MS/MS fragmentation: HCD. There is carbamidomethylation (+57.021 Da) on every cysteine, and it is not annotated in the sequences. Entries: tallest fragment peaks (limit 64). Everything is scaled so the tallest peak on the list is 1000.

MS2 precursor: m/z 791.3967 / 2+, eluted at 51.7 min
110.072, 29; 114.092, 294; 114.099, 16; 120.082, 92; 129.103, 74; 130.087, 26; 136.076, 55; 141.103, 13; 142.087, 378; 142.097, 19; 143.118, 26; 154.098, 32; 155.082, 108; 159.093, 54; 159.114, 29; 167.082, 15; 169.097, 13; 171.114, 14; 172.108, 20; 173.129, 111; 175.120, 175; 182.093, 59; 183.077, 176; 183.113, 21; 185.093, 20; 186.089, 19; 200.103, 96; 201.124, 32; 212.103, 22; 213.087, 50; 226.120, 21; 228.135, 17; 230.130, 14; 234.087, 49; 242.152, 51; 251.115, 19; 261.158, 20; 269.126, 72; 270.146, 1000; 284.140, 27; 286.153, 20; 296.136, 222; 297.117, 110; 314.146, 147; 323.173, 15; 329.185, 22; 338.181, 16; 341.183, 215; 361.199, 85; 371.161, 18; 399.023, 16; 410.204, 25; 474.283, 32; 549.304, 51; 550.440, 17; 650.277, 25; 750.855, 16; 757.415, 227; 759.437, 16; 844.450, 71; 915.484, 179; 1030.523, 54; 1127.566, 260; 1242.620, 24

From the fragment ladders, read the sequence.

The precursor's neutral mass is 1580.779 Da, given m/z 791.3967 and charge 2+.

y series, read from the C-terminus, starting from water plus a proton (19.018):
y1 175.120: +156.102 = R
y2 361.199: +186.079 = W
y3 474.283: +113.084 = L/I
y5 757.415: +283.132 = a gap (could be P + W, in either order)
y6 844.450: +87.035 = S
y7 915.484: +71.034 = A
y8 1030.523: +115.039 = D
y9 1127.566: +97.043 = P
Gap from the last y ion to MH+: 454.22 = a gap that this step does not resolve

Stepping through the b ions from the N-terminus, beginning from a proton (1.007):
b1 142.087: +141.080 = V with the terminal +42.01
b2 270.146: +128.059 = Q
b3 341.183: +71.037 = A

Between the cleavages of b 341.183 and y 1127.566, by the precursor mass: 114.04 = N

From these steps alone: (ac)-VQANPDAS(283.132 Da)LWR. Each L may be isoleucine.

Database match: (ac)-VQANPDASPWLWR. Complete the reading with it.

The gap of 283.132 is PW, calculated 283.132.
Total: 1580.774 Da calculated, 1580.779 Da from the precursor.

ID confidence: 0.99
Peaks accounted for:
- a1, 114.092
- b1, 142.087
- W immonium, 159.093
- int. SP-H2O, 167.082
- int. QA-CO, 172.108
- y1, 175.120
- int. SP, 185.093
- int. AN, 186.089
- int. QA, 200.103
- int. NP, 212.103
- int. PD, 213.087
- a2, 242.152
- b2, 270.146
- int. PW, 284.140
- int. QAN, 314.146
- b3-H2O, 323.173
- b3, 341.183
- y2, 361.199
- y3, 474.283
- b6-NH3, 650.277
- y5, 757.415
- y6, 844.450
- y7, 915.484
- y8, 1030.523
- y9, 1127.566